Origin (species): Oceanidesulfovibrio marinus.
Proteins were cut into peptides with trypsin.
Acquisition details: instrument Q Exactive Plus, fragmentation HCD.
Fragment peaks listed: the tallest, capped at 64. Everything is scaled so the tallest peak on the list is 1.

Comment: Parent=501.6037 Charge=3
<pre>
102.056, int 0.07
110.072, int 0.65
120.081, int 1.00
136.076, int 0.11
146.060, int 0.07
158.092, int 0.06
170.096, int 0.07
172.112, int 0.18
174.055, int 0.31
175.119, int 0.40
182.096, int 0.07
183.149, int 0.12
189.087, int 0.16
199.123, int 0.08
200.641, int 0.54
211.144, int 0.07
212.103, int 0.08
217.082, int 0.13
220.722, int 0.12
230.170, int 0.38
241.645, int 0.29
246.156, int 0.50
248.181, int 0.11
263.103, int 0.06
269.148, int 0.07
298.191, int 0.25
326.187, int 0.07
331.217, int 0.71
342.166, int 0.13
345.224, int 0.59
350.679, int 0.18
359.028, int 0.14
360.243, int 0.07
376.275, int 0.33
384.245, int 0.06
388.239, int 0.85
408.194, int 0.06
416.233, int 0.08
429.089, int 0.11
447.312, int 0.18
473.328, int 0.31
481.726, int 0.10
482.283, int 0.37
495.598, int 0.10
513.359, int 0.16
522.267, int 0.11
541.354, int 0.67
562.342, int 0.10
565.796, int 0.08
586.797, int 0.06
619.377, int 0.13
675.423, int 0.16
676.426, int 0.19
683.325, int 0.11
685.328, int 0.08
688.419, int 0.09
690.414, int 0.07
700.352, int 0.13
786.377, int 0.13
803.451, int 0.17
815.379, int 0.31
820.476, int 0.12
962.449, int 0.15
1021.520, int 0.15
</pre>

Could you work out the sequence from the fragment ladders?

The uncharged mass of the precursor at m/z 501.6037 (3+) is 1501.789 Da.

The y ladder begins at 19.018 (water plus a proton) and is read from the C-terminus:
y1 175.119: +156.101 = R
y2 246.156: +71.037 = A
y3 345.224: +99.068 = V
y4 482.283: +137.059 = H
y(n) 700.352: +218.069 = possibly A + M(+15.99), or M + S (order not shown)
y(n) 815.379: +115.027 = D
y(n) 962.449: +147.070 = F
Step from the final y ion to the whole peptide (MH+): 540.35 = a gap of unknown composition

b series, N-terminal residue first, counted from a proton (1.007):
b1 331.217: +330.210 = T with the terminal +229.16
b3 541.354: +210.137 = possibly L/I + P (order not shown)
b4 688.419: +147.065 = F
b5 803.451: +115.032 = D
b(n) 1021.520: +218.069 = possibly A + M(+15.99), or M + S (order not shown)

The steps fix (+229.16)-T<210.137>FD<218.069>HVAR, where a mass stands for residues that they leave open.

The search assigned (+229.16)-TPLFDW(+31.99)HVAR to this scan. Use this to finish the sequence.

PL accounts for the 210.137 gap (calc. 210.137).
W(+31.99) accounts for the 218.069 gap (calc. 218.069).
Its calculated mass is 1501.788 Da, and the precursor gives 1501.789.

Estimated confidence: fairly high
Assignments: 110.072 (Imm-H), 120.081 (Imm-F), 158.092 (y1-NH3), 175.119 (y1), 183.149 (PL-CO internal), 211.144 (PL internal), 230.170 (whole tag), 241.645 (y4++), 246.156 (y2), 263.103 (FD internal), 331.217 (b1), 342.166 (y5-NH3++), 345.224 (y3), 350.679 (y5++), 408.194 (y6++), 481.726 (y7++), 482.283 (y4), 495.598 (precursor-H2O+++), 513.359 (a3), 541.354 (b3), 586.797 (y9++), 683.325 (y5-NH3), 688.419 (b4), 700.352 (y5), 803.451 (b5), 815.379 (y6), 962.449 (y7), 1021.520 (b6)